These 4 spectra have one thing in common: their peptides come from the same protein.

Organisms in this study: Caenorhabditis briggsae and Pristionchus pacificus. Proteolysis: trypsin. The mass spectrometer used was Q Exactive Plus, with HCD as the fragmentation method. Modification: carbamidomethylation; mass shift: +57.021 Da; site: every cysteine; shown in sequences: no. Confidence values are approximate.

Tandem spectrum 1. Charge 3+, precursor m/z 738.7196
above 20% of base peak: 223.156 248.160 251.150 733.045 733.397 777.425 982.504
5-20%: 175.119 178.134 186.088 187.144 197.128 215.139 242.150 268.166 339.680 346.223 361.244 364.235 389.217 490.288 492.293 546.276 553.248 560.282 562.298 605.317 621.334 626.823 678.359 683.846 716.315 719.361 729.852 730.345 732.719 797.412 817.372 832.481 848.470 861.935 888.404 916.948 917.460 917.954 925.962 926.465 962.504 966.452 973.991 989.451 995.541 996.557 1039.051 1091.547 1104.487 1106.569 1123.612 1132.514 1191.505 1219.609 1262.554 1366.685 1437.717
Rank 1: HIIQEGVANEQYVKDELTK
Confidence: near certain
Fragment ions: 982.50 (y17++) | 251.15 (b2) | 223.16 (a2) | 733.05 (precursor-NH3+++) | 777.43 (b7) | 248.16 (y2) | 995.54 (y8) | 926.47 (y16++ isotope) | 917.95 (y16-NH3++ isotope) | 1039.05 (y18++) | 187.14 (internal LT-CO) | 364.24 (b3) | 346.22 (b3-H2O) | 678.36 (b6) | 925.96 (y16++) | 848.47 (b8) | 832.48 (y7) | 861.94 (y15++) | 215.14 (internal LT) | 797.41 (y14++) | 546.28 (b10++) | 719.36 (y12++) | 1437.72 (y12) | 197.13 (internal LT-H2O) | 973.99 (y17-NH3++) | 605.32 (y5) | 917.46 (y16-NH3++) | 732.72 (precursor-H2O+++) | 242.15 (internal IQ) | 621.33 (b5) | 962.50 (b9) | 1091.55 (b10) | 683.85 (y11++) | 1219.61 (b11) | 490.29 (y4) | 492.29 (b4) | 389.22 (b7++) | 626.82 (y10++) | 916.95 (y16-H2O++) | 1106.57 (y9-NH3) | 562.30 (y9++) | 361.24 (y3) | 1123.61 (y9) | 1366.69 (y11) | 186.09 (internal AN) | 339.68 (b6++)

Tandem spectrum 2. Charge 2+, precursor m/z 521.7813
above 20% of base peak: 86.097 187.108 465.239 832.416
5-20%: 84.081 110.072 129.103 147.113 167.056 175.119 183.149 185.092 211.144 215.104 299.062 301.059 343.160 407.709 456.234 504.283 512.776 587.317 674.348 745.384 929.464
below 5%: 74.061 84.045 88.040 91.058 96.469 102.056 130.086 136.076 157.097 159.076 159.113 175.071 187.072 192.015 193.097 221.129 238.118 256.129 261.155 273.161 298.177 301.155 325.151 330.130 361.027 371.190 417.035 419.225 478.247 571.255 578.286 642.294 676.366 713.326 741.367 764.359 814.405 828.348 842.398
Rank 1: LPSASPATGNK
Confidence: near certain
Fragment ions: 465.24 (y10++) | 832.42 (y9) | 86.10 (imm L/I) | 183.15 (a2) | 587.32 (y6) | 211.14 (b2) | 129.10 (y1-H2O) | 674.35 (y7) | 745.38 (y8) | 185.09 (internal PS) | 456.23 (y10-H2O++) | 929.46 (y10) | 147.11 (y1) | 84.08 (imm K-NH3) | 512.78 (precursor-H2O++) | 407.71 (y9-H2O++) | 343.16 (internal PSAS) | 238.12 (internal PSA-H2O) | 157.10 (internal PS-CO) | 301.16 (y3-NH3) | 256.13 (internal PSA) | 159.08 (internal SA) | 261.16 (y2) | 419.23 (y4) | 130.09 (y1-NH3) | 298.18 (b3) | 74.06 (imm T) | 814.41 (y9-H2O)
Likely interfering peptide: DVDAAYM[Oxidation]NK, charge 2, m/z 521.73; its peaks: 215.10 (b2) | 330.13 (b3) | 571.26 (y4) | 642.29 (y5) | 713.33 (y6)

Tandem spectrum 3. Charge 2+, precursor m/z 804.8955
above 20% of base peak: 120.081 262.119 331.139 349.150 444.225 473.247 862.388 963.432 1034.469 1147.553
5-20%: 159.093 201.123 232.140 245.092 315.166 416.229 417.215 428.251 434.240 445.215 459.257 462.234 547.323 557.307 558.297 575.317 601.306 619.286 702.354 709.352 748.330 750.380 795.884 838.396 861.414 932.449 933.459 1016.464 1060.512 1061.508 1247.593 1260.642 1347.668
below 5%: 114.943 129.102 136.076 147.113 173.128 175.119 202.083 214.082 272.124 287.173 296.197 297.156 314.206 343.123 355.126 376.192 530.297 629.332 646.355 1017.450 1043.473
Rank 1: FNSLLATCTQPGSGR
Confidence: near certain
Fragment ions: 1034.47 (y10) | 473.25 (y5) | 963.43 (y9) | 1147.55 (y11) | 862.39 (y8) | 262.12 (b2) | 349.15 (b3) | 120.08 (imm F) | 331.14 (b3-H2O) | 444.23 (b4-H2O) | 702.35 (y7) | 462.23 (b4) | 1347.67 (y13) | 601.31 (y6) | 1260.64 (y12) | 428.25 (internal NSLL) | 575.32 (b5) | 315.17 (internal NSL) | 232.14 (y2) | 1016.46 (y10-H2O) | 201.12 (internal SL) | 434.24 (a4) | 245.09 (b2-NH3) | 558.30 (b5-NH3) | 547.32 (a5) | 795.88 (precursor-H2O++) | 557.31 (b5-H2O) | 175.12 (y1) | 297.16 (internal NSL-H2O) | 296.20 (internal SLL-H2O) | 646.36 (b6) | 376.19 (y4) | 314.21 (internal SLL) | 1017.45 (y10-NH3) | 629.33 (b6-NH3) | 202.08 (internal NS) | 173.13 (internal SL-CO)

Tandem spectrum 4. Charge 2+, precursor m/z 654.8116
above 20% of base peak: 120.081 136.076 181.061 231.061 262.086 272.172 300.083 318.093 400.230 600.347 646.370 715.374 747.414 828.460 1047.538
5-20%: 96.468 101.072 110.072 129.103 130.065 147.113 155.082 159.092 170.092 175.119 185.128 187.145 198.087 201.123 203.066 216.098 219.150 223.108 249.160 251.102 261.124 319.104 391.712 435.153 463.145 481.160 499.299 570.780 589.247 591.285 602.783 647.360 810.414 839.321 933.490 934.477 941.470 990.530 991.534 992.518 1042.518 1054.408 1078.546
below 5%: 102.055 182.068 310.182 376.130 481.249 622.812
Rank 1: NM[Oxidation]GGWTFVQPR
Confidence: near certain
Fragment ions: 1047.54 (y9) | 262.09 (b2) | 272.17 (y2) | 747.41 (y6) | 646.37 (y5) | 120.08 (imm F) | 400.23 (y3) | 159.09 (imm W) | 175.12 (y1) | 499.30 (y4) | 933.49 (y7) | 198.09 (b2-CH4SO) | 101.07 (imm Q) | 319.10 (b3) | 622.81 (precursor-CH4SO++) | 376.13 (b4)

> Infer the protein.
2-oxoglutarate dehydrogenase, mitochondrial (WBGene00100083, A0A2A6BY56, Pristionchus pacificus).

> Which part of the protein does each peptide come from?
HIIQEGVANEQYVKDELTK (549-567), NMGGWTFVQPR (964-974), FNSLLATCTQPGSGR (975-989), LPSASPATGNK (997-1007).

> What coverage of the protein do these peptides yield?
56 of 1034 amino acid residues (5%).